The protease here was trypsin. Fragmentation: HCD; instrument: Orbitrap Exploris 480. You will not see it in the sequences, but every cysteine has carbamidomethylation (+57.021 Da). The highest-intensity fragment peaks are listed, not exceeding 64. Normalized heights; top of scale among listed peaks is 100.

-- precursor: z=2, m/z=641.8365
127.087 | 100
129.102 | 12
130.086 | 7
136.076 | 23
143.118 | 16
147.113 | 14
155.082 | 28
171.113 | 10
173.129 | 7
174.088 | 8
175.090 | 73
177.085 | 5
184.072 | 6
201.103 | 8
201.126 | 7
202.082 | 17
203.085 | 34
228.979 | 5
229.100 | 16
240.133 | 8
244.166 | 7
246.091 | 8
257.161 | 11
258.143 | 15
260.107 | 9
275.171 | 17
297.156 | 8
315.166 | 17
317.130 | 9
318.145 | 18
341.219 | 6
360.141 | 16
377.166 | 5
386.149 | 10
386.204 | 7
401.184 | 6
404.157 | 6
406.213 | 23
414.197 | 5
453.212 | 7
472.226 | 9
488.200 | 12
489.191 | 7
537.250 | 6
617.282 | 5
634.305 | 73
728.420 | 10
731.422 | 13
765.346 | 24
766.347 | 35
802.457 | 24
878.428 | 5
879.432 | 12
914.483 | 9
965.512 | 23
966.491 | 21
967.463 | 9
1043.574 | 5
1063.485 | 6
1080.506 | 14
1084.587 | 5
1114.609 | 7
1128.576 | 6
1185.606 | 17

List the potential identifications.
{"PGYYASFRPPK": 0.90}

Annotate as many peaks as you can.
147.113 = y1+, 244.166 = y2+, 341.219 = y3+, 731.422 = y6+, 802.457 = y7+, 965.512 = y8+, 1128.576 = y9+, 1185.606 = y10+, 155.082 = b2+, 318.145 = b3+, 129.102 = y1-H2O+, 130.086 = y1-NH3+, 127.087 = a2+, 136.076 = immonium Y

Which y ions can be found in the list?
y1, y2, y3, y6, y7, y8, y9 and y10.

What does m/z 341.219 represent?
At m/z 341.219 the ion is y3+, which denotes the last 3 residues (PPK), charge 1+.

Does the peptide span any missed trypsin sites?
No.

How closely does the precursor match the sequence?
The calculated m/z comes out at 641.8326, for an error of +6.1 ppm.